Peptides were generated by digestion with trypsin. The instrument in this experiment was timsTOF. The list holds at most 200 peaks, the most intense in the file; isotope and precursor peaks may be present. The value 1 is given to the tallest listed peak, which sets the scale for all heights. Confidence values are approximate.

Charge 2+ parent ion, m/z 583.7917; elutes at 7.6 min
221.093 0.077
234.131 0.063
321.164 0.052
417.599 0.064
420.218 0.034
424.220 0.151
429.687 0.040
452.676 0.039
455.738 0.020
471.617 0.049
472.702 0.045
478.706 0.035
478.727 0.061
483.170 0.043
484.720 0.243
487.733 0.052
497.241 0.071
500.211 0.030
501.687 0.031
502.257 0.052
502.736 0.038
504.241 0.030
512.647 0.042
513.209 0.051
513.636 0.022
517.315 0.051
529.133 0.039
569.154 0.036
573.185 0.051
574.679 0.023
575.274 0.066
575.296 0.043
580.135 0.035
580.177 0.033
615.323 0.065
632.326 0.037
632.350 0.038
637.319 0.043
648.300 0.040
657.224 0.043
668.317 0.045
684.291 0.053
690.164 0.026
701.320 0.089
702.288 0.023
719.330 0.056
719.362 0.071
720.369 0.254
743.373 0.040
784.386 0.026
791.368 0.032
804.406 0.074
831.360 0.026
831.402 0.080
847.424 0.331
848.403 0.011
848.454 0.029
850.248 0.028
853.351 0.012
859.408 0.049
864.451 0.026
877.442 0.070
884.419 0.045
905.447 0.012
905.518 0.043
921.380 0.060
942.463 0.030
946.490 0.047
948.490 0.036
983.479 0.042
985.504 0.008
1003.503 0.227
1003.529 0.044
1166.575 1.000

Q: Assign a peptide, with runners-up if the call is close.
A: YGVQSDRVDK - 0.99

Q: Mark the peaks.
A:
mz,ion
517.315,y4
632.326,y5
719.362,y6
847.424,y7
424.220,y7^2+
946.490,y8
1003.529,y9
502.257,y9^2+
221.093,b2
905.447,b8
985.504,y9-18
575.274,precursor-17^2+
1166.575,precursor

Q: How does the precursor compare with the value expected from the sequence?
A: -3.3 ppm, based on a calculated m/z of 583.7937.

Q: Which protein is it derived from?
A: Src substrate cortactin (CTTN, Q1RMR3), residues 162 to 171.

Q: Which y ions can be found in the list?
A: y4, y5, y6, y7, y8 and y9.

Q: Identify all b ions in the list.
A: b2 and b8.